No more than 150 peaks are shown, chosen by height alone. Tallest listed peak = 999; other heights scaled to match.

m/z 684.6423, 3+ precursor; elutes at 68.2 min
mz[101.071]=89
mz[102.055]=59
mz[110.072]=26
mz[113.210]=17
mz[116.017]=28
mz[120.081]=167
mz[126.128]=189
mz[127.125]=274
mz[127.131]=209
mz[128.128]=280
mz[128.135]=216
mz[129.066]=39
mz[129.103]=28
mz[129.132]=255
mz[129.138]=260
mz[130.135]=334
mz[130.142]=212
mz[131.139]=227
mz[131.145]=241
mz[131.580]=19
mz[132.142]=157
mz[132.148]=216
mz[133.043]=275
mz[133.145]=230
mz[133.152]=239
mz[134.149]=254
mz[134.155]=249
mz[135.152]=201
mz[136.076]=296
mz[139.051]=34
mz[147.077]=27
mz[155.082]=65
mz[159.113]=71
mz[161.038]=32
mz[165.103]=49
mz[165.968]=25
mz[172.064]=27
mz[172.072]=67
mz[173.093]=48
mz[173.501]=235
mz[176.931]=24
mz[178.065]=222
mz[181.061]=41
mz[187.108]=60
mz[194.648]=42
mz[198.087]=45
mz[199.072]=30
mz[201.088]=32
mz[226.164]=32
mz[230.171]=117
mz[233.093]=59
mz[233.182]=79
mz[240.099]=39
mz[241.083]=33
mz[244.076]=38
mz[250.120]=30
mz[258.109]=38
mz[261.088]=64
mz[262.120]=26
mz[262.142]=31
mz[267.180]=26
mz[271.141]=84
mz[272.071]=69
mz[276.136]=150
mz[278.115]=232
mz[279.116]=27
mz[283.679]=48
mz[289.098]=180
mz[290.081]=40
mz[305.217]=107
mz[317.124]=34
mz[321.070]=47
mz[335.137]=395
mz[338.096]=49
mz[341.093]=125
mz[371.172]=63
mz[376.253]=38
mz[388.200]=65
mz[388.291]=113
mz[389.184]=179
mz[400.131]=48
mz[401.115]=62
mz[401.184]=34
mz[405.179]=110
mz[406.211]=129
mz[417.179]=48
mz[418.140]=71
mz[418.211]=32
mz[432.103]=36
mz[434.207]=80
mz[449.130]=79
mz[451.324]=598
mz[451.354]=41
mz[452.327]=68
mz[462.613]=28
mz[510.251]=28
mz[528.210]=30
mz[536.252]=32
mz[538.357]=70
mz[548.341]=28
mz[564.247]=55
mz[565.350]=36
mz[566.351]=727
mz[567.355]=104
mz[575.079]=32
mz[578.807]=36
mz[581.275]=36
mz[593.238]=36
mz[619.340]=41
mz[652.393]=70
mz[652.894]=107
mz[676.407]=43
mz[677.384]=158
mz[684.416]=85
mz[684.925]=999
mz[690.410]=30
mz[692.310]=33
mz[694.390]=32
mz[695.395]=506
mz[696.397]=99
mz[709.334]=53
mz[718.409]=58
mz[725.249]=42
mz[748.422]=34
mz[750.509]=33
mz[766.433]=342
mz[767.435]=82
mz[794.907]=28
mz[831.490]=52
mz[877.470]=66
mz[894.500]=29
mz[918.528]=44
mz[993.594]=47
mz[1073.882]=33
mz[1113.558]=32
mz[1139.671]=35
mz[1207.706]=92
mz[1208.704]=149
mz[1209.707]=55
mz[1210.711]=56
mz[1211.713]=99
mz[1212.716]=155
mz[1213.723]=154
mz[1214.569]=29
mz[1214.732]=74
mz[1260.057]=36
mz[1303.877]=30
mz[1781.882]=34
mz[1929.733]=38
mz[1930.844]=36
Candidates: {"YNGVFQEC[+57.0215]C[+57.0215]QAEDK[+304.2071]": 0.99}
Organism: Bos taurus | Neutral mass: 2050.905 Da
Annotation:
- 566.35: y2
- 451.32: y1
- 695.40: y3
- 335.14: b3
- 766.43: y4
- 130.14: tag reporter
- 136.08: Imm-Y
- 128.13: tag reporter
- 133.04: Imm-C(cam)
- 127.13: tag reporter
- 129.14: tag reporter
- 129.13: tag reporter
- 134.15: tag reporter
- 134.16: tag reporter
- 131.15: tag reporter
- 133.15: tag reporter
- 278.12: b2
- 133.15: tag reporter
- 131.14: tag reporter
- 128.14: tag reporter
- 132.15: tag reporter
- 130.14: tag reporter
- 127.13: tag reporter
- 135.15: tag reporter
- 126.13: tag reporter
- 289.10: internal-C[+57.0215]Q
- 120.08: Imm-F
- 677.38: y3-H2O
- 132.14: tag reporter
- 276.14: internal-FQ
- 406.21: a4
- 405.18: internal-FQE
- 305.22: cleaved tag
- 567.36: y2 M+1
- 696.40: y3 M+1
- 101.07: Imm-Q
- 271.14: internal-NGV
- 767.44: y4 M+1
- 434.21: b4
- 449.13: internal-C[+57.0215]C[+57.0215]Q
- 418.14: internal-QEC[+57.0215]
- 272.07: internal-EC[+57.0215]-H2O
- 452.33: y1 M+1
- 172.07: internal-NG
- 877.47: y5-NH3
- 261.09: b2-NH3
- 102.06: Imm-E
- 564.25: b5-NH3
- 709.33: b6
- 283.68: y2^2
- 400.13: internal-QEC[+57.0215]-H2O
- 417.18: b4-NH3
- 173.09: internal-AE-CO
- 321.07: internal-C[+57.0215]C[+57.0215]
- 290.08: internal-EC[+57.0215]
- 240.10: internal-QE-H2O
- 258.11: internal-QE
- 581.28: b5
- 748.42: y4-H2O
- 317.12: b3-H2O
- 692.31: b6-NH3
- 418.21: internal-NGVF
- 226.16: y1^2
- 201.09: internal-AE
- 250.12: a2
- 894.50: y5
- 548.34: y2-H2O
- 279.12: b2 M+1

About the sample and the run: The sample was taken from Mus musculus. Digestion: trypsin. Instrument: Orbitrap Fusion; fragmentation: HCD.